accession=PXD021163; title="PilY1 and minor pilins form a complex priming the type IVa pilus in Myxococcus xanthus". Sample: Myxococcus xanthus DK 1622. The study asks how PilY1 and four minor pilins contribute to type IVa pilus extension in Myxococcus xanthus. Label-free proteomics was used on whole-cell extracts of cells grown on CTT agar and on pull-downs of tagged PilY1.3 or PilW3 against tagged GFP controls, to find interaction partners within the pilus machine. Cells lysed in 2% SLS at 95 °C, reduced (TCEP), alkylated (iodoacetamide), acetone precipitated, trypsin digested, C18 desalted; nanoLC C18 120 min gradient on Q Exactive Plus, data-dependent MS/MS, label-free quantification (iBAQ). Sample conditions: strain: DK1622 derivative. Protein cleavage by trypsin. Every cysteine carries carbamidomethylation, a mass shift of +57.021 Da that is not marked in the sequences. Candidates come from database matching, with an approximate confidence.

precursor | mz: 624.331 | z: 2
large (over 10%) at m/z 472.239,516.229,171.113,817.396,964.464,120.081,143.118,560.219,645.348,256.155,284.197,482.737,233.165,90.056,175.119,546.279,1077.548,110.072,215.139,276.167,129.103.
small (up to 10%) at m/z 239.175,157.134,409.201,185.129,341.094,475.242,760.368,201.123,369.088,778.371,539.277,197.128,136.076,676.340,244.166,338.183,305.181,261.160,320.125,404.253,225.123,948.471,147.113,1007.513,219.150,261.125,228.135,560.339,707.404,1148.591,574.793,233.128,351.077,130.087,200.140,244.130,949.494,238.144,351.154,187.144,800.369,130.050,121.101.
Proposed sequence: VALFGDVAHYR
Confidence: 99%
Chemical formula: C58H86N16O15 | Explained intensity: 52% | Cleavages seen: 10 of 10 | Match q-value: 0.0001 | Observed mass: 1246.647 Da | Order not fixed by the main ion series: none
Peak labels:
imm H 110.072
imm F 120.081
imm Y 136.076
a2 143.118
internal-AL-CO 157.134
b2 171.113
y1 175.119
internal-AL 185.129
internal-LF-CO 233.165
internal-LF 261.160
b3 284.197
internal-FGD 320.125
y2 338.183
y7++ 409.201
y3 475.242
y8++ 482.737
y9++ 539.277
y4 546.279
y10++ 574.793
y5 645.348
y6 760.368
y7-NH3 800.369
y7 817.396
y8 964.464
y9 1077.548
y10 1148.591